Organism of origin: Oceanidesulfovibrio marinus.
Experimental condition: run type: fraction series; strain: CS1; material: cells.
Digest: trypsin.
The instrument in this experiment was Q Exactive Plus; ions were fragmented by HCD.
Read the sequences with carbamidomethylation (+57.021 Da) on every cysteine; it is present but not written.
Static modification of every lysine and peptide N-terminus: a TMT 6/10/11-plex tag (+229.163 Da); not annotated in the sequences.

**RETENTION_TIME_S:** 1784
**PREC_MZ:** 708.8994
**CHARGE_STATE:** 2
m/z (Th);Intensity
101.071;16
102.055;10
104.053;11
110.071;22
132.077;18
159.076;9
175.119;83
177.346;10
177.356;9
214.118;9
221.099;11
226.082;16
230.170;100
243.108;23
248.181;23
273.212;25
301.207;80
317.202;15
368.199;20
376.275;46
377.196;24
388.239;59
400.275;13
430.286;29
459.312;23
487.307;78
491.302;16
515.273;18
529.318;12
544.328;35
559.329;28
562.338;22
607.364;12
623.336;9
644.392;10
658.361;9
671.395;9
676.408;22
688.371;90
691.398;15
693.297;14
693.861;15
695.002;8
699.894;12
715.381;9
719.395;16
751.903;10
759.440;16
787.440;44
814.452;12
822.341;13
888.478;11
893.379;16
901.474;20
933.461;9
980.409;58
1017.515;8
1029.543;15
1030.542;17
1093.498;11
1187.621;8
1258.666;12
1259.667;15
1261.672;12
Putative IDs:
1. AVEEGVLSVER - 99%
Formula: C58[13C]4H106N15[15N]O21
Monoisotopic mass: 1415.7823 Da
Mass error: +1.4 ppm
Backbone bonds with an ion: 7 of 10
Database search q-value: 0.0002
Protein: tRNA (guanine-N(1)-)-methyltransferase (trmD, A0ABX6NHV9)
Organism: Oceanidesulfovibrio marinus
Order taken from the database: L7-E10
Ions assigned: imm E (102.055) | y1 (175.119) | whole tag (230.170) | a1 (273.212) | b1 (301.207) | b2 (400.275) | b3 (529.318) | b4 (658.361) | precursor-H2O++ (699.894) | b5 (715.381) | y7 (759.440) | b6 (814.452) | y8 (888.478) | y9 (1017.515)